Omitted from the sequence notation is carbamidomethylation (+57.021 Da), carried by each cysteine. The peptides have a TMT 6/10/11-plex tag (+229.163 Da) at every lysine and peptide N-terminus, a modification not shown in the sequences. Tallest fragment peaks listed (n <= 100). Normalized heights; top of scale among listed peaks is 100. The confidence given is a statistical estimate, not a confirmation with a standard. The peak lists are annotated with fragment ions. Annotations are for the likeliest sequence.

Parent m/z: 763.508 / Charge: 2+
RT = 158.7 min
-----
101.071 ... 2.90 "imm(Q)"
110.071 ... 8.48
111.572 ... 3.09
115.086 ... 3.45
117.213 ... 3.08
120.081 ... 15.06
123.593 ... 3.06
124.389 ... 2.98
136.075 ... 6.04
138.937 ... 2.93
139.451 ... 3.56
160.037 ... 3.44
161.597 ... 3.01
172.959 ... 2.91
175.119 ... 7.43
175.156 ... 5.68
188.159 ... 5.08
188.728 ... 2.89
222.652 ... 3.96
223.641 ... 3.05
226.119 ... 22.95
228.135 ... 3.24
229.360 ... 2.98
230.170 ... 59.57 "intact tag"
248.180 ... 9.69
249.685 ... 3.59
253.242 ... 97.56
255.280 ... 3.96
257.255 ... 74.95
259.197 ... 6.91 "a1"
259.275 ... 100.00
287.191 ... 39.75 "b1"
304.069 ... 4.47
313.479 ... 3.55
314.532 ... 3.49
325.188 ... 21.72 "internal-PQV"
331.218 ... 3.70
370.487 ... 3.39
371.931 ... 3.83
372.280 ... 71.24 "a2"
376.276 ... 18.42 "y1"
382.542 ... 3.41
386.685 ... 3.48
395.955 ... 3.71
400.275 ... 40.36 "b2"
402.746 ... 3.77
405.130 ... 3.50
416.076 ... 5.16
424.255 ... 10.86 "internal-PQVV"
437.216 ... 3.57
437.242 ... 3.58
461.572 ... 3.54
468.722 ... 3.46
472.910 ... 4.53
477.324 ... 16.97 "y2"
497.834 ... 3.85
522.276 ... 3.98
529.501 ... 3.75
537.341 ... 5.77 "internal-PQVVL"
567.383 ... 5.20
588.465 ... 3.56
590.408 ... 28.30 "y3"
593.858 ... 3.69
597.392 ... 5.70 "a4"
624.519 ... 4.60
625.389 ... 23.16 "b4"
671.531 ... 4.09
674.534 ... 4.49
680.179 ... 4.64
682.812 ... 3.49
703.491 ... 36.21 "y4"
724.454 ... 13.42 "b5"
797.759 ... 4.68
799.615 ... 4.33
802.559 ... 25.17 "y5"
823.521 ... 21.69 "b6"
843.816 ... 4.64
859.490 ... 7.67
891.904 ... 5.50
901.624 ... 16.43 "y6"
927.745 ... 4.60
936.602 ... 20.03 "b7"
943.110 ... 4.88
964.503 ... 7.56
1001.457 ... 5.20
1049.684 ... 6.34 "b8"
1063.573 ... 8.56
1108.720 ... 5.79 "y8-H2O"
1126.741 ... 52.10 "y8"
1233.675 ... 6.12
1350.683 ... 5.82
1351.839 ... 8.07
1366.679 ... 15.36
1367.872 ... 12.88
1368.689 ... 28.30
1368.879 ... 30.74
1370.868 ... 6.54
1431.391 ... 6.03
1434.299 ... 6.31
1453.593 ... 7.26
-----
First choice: GIPQVVLLTK
Probability correct: 0.99
PTMs: only the fixed ones
Calculated monoisotopic mass: 1525.0009 Da
Measured neutral mass: 1525.001 Da

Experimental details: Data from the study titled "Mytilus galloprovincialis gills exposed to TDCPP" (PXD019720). Derived from Mytilus galloprovincialis. Experimental condition: run type: fraction series; material: gills; mixed conditions: control, solvent control (acetone) and TDCPP 10 µg/L at 7 and 28 days; extract: high pH reversed-phase peptide fraction; fraction: fraction 8. enzyme=trypsin. Acquired on LTQ Orbitrap Elite.